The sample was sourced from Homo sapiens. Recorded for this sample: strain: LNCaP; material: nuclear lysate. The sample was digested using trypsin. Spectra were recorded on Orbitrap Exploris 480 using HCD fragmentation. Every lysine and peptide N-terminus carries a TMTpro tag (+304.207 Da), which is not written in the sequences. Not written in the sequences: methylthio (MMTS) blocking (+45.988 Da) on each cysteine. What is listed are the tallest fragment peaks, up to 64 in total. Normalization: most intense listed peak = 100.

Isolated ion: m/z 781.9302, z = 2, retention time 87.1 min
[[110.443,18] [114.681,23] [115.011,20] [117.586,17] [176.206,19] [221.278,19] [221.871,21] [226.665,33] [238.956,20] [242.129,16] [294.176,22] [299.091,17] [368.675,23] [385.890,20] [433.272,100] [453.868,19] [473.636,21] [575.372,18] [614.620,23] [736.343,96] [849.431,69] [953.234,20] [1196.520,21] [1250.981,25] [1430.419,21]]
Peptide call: QPGCLLEQLVL - more likely than not, 65%
Interpreted peaks:
  433.272 b1 +Q
  736.343 b4 +PGC
  849.431 b5 +L